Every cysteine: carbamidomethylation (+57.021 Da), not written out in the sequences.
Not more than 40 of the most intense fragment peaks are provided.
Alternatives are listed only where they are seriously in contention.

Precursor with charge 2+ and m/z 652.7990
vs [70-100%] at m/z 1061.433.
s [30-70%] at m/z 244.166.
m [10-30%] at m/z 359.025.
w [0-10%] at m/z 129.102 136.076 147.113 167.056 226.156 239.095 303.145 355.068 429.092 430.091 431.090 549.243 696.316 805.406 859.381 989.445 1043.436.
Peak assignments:
147.11  y1
244.17  y2
549.24  b4
696.32  b5
859.38  b6
1061.43  b8
129.10  y1-H2O
226.16  y2-H2O
303.15  b2-NH3
136.08  Y immonium
Sequence: YRNDFYSDPK (0.99)
Mods: none
Error: +0.1 ppm
Matched intensity: 77%
Cleavages seen: 5 of 9
Observed mass: 1303.583 Da
Order not fixed by the main ion series: Y1-D4, S7-D8

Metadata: Species in the dataset: Spodoptera frugiperda and Trichoplusia ni. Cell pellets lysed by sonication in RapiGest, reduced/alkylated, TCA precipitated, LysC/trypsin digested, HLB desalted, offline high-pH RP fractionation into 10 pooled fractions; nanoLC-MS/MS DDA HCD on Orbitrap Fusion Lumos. Proteins were cut into peptides with trypsin. Processing: isotope clusters collapsed and converted to charge 1; other peaks left as measured.